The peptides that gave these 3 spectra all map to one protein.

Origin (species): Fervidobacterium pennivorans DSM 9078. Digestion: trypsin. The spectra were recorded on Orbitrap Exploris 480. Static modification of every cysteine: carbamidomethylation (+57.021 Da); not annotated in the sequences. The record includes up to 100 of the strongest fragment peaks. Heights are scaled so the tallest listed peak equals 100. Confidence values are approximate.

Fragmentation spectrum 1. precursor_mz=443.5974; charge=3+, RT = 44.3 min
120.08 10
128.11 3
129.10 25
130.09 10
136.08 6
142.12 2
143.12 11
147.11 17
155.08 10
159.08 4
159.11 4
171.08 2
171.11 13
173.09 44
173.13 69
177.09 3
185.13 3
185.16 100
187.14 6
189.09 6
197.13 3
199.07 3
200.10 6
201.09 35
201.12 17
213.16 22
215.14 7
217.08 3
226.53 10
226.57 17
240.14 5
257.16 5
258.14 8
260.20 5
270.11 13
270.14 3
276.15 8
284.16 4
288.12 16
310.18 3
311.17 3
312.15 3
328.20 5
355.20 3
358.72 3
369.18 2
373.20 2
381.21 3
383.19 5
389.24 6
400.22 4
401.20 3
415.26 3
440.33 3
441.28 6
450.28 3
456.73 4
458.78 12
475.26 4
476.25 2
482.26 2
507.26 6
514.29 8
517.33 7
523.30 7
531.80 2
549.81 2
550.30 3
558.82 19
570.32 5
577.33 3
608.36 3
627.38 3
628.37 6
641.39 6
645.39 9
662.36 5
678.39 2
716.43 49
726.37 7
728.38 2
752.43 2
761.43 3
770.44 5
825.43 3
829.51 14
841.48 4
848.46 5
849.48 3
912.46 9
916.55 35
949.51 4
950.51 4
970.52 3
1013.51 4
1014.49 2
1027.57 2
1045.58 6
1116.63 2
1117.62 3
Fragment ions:
147.11 y1
276.15 y2
389.24 y3
517.33 y4
645.39 y5
716.43 y6
358.72 y6²⁺
829.51 y7
415.26 y7²⁺
916.55 y8
458.78 y8²⁺
1045.58 y9
523.30 y9²⁺
1116.63 y10
558.82 y10²⁺
608.36 y11²⁺
213.16 b2
129.10 y1-H2O
130.09 y1-NH3
258.14 y2-H2O
627.38 y5-H2O
628.37 y5-NH3
1027.57 y9-H2O
514.29 y9-H2O²⁺
549.81 y10-H2O²⁺
550.30 y10-NH3²⁺
482.26 b5-H2O
185.16 a2
143.12 internal VA-CO
171.11 internal VA
173.09 internal AE-CO
173.13 internal SI-CO
189.09 internal ES-CO
199.07 internal ES-H2O
200.10 internal AQ
201.09 internal AE
201.12 internal SI
217.08 internal ES
257.16 internal QK
270.11 internal AES-H2O
288.12 internal AES
328.20 internal AQK
400.22 internal SIAQ
401.20 internal AESI
441.28 internal IAQK
1117.62 y10 isotope
First choice: LVAESIAQKIEK
Chance of being right: 99%

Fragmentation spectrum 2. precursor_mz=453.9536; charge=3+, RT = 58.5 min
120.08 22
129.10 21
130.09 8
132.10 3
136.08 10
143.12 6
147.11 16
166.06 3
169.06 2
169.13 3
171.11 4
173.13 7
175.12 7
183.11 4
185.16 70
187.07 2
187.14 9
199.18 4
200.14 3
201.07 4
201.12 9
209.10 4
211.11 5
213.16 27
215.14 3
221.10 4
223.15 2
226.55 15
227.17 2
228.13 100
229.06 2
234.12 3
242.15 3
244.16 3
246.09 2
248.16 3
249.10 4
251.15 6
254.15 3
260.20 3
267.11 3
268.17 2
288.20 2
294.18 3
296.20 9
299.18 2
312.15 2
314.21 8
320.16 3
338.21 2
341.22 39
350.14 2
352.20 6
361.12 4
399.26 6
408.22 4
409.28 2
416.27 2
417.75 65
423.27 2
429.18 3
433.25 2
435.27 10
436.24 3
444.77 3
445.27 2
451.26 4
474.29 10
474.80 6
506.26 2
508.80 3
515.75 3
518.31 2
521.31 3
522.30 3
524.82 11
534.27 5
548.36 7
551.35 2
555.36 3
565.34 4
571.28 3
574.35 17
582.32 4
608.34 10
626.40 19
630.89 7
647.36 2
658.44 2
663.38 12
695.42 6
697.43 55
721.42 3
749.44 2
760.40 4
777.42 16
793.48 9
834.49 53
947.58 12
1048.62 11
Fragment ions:
132.10 y1
399.26 y4
555.36 y5
626.40 y6
697.43 y7
834.49 y8
417.75 y8²⁺
947.58 y9
474.29 y9²⁺
1048.62 y10
524.82 y10²⁺
574.35 y11²⁺
630.89 y12²⁺
213.16 b2
227.17 y2-H2O
565.34 y11-H2O²⁺
521.31 b10-NH3²⁺
185.16 a2
143.12 internal GI-CO
171.11 internal GI
173.13 internal VT-CO
183.11 internal VT-H2O
187.14 internal TI-CO
201.12 internal VT
209.10 internal HA
215.14 internal TI
223.15 internal IH-CO
251.15 internal IH
268.17 internal PGI
296.20 internal LVT-H2O
299.18 internal AAR
314.21 internal LVT
436.24 internal HAAR
451.26 internal VTIH
First choice: VLVTIHAARPGIL
Chance of being right: 99%

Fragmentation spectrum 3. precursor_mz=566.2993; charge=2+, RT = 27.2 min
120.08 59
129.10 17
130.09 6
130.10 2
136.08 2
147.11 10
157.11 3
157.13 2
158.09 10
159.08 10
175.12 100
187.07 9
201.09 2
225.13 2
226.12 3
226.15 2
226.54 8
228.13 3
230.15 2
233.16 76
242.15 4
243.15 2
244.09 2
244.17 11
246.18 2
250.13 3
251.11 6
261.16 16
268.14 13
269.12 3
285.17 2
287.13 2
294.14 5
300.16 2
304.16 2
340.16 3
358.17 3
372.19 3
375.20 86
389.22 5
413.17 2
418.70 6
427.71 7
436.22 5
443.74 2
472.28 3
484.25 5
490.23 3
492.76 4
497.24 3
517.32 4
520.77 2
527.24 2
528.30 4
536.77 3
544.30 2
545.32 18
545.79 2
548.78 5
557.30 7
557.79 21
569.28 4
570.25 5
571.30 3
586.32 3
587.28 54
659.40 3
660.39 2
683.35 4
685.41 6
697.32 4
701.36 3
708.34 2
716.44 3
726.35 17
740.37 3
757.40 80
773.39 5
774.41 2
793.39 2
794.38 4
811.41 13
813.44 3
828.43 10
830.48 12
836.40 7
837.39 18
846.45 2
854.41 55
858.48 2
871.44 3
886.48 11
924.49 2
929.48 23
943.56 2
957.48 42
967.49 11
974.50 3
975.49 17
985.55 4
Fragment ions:
175.12 y1
304.16 y2
375.20 y3
490.23 y4
587.28 y5
294.14 y5²⁺
372.19 y6²⁺
871.44 y7
436.22 y7²⁺
492.76 y8²⁺
261.16 b2
389.22 b3
545.32 b4
757.40 b6
828.43 b7
957.48 b8
157.11 y1-H2O
158.09 y1-NH3
287.13 y2-NH3
358.17 y3-NH3
570.25 y5-NH3
726.35 y6-NH3
854.41 y7-NH3
427.71 y7-NH3²⁺
967.49 y8-NH3
484.25 y8-NH3²⁺
243.15 b2-H2O
740.37 b6-NH3
811.41 b7-NH3
233.16 a2
517.32 a4
929.48 a8
557.30 precursor-H2O²⁺
557.79 precursor-NH3²⁺
159.08 internal DA-CO
187.07 internal DA
201.09 internal AE
242.15 internal IQ
285.17 internal QR
413.17 internal PDAE
497.24 internal QRPD
120.08 Imm-F
First choice: FIQRPDAER
Chance of being right: 99%

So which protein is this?
Small ribosomal subunit protein uS3 (rpsC, H9UD91).

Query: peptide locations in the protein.
FIQRPDAER (55-63), VLVTIHAARPGIL (64-76), LVAESIAQKIEK (115-126).

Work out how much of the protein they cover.
34 of 209 residues covered (16%).